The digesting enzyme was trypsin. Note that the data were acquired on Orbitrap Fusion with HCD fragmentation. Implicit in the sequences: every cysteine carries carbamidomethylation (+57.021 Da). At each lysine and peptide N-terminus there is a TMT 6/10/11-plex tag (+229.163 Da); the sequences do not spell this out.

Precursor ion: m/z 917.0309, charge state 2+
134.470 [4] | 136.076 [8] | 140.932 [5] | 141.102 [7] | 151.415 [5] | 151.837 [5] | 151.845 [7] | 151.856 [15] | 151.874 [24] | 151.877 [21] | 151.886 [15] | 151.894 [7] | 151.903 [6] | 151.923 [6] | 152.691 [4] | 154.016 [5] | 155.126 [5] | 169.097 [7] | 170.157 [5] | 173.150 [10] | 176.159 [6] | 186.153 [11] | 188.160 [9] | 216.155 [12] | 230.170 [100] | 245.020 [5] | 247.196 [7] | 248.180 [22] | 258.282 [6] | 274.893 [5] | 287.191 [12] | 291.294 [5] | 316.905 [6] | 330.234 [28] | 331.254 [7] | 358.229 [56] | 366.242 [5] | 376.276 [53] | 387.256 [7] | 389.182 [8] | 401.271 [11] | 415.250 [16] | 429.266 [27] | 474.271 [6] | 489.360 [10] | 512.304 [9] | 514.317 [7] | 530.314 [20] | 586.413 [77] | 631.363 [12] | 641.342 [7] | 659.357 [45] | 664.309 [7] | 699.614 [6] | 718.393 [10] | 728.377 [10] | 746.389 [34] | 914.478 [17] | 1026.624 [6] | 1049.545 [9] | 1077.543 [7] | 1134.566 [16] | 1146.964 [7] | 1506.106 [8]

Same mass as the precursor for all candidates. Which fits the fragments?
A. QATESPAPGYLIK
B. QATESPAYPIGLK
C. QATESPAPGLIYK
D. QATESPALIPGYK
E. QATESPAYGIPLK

The answer is QATESPAYGIPLK, option E.

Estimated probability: 99%
Annotation: 376.276 [y1 +K]; 489.360 [y2 +L]; 586.413 [y3 +P]; 358.229 [b1 +Q]; 429.266 [b2 +A]; 530.314 [b3 +T]; 659.357 [b4 +E]; 746.389 [b5 +S]; 914.478 [b7 +PA]; 1077.543 [b8 +Y]; 1134.566 [b9 +G]; 512.304 [b3-H2O]; 641.342 [b4-H2O]; 728.377 [b5-H2O]; 330.234 [a1]; 401.271 [a2]; 631.363 [a4]; 718.393 [a5]; 1049.545 [a8]; 141.102 [int. PA-CO]; 169.097 [int. PA]; 389.182 [int. PAYG]; 136.076 [immonium Y]; 230.170 [intact tag]